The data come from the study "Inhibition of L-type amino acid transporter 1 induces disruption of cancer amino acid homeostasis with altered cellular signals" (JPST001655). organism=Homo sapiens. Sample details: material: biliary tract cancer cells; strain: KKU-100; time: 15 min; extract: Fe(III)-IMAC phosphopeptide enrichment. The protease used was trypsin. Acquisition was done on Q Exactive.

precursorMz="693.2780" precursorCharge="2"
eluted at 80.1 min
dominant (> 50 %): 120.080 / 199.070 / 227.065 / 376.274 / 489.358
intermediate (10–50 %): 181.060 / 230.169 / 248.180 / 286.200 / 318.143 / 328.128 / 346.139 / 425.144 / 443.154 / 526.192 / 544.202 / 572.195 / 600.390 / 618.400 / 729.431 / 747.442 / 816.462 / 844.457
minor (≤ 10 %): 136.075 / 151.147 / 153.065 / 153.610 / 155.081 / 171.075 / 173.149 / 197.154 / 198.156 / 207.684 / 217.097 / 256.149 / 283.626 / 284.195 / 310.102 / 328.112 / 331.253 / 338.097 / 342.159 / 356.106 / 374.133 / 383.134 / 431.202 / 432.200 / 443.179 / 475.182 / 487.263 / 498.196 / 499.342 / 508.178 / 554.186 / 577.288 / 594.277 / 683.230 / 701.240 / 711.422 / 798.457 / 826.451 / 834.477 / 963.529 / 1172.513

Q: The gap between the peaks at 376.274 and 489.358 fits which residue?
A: The difference is 113.084, which corresponds to leucine or isoleucine (L/I), residue mass 113.084.

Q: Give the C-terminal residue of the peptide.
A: Lysine (K).

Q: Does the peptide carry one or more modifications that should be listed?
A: Yes, specifically acetylation on the N-terminus, phosphorylation on S1, phosphorylation on S4 and a TMT 6/10/11-plex tag on K8.

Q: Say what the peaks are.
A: 120.08 = imm. F, 227.07 = b2-H3PO4, 230.17 = tag ion, 374.13 = b3-H3PO4, 376.27 = y1, 489.36 = y2, 600.39 = y3-H2O, 618.40 = y3, 729.43 = y4-H2O, 747.44 = y4, 816.46 = y5-H3PO4, 963.53 = y6-H3PO4

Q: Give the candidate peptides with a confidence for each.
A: [Acetyl]-S[Phospho]DFS[Phospho]EELK[TMT6plex]
Certainty: firm, 99%
Lower-ranked matches: nothing close